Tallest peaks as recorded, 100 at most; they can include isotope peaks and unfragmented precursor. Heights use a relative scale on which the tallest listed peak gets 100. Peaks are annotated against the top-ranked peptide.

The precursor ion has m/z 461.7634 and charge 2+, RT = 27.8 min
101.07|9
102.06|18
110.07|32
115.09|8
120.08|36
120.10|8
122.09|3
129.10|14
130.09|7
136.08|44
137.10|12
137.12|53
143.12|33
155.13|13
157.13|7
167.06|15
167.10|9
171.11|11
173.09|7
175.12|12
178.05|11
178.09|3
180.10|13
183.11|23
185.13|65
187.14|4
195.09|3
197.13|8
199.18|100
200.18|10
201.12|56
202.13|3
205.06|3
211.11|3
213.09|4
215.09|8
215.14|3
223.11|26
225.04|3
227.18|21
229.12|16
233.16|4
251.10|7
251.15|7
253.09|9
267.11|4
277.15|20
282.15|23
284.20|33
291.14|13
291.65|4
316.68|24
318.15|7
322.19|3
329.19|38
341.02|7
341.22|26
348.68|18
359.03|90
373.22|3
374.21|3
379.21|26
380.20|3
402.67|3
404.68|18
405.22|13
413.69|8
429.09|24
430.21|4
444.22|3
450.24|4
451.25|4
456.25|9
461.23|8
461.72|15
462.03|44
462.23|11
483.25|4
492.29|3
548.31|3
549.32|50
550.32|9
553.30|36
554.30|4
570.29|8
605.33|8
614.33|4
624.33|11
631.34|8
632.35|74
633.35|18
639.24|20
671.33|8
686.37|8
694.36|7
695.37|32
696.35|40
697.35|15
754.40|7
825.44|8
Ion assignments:
  185.13 y1
  322.19 y2
  379.21 y3
  492.29 y4
  549.32 y5
  696.35 y6
  348.68 y6++
  405.22 y7++
  227.18 b2
  374.21 b3
  632.35 y6-CH4SO
  316.68 y6-CH4SO++
  373.22 y7-CH4SO++
  199.18 a2
  318.15 internal IM(+15.99)G
  110.07 imm H
  200.18 a2 isotope
  550.32 y5 isotope
  633.35 y6-CH4SO isotope
  697.35 y6 isotope
First choice: LIM(+15.99)GIGHR(+10.01)
How sure: 99%
PTMs: oxidation on M3 and a heavy SILAC label on R8
Elemental formula: C33[13C]6H69N9[15N]4O10S
Mass error: +3.1 ppm
Bonds covered: 7 of 7
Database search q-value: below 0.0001
Protein match: ATP-citrate synthase (ACLY, P53396)
Residues whose order the peaks leave open: none

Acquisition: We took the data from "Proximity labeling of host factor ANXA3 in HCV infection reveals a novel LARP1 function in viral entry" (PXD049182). For digestion, trypsin was used. Instrument: Q Exactive; fragmentation: HCD.